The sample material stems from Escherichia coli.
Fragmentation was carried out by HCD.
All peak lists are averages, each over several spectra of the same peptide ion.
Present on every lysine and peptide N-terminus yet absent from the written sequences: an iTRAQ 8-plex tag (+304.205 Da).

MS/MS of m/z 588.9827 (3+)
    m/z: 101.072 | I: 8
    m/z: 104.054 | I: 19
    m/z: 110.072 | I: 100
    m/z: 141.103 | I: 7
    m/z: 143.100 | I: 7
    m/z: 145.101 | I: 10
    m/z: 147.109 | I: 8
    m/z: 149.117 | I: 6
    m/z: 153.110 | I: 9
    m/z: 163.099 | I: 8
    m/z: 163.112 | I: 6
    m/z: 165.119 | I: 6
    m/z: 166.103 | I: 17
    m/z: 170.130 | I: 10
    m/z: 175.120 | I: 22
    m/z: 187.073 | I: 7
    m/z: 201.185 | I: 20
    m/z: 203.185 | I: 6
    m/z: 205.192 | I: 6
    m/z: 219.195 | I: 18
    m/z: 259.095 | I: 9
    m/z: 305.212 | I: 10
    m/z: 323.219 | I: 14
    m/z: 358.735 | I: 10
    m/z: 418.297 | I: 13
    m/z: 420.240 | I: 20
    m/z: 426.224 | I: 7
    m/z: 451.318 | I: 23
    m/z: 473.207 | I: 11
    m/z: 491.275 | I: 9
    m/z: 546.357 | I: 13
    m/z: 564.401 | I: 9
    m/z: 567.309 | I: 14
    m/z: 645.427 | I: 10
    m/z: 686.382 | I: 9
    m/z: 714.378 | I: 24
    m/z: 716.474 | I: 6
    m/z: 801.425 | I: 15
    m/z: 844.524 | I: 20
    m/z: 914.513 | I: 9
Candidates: {"DFFHINNGLVER": "confident"}
Intensity explained: 41%; Backbone bonds with an ion: 6 of 11; Protein match: Ureidoglycolate lyase (allA, P77731); Taxon: Escherichia coli
Explained peaks:
  110.072 imm. H
  175.120 y1
  305.212 tag ion
  420.240 b1
  426.224 b4^2
  567.309 b2
  686.382 a3
  714.378 b3
  801.425 y7
  914.513 y8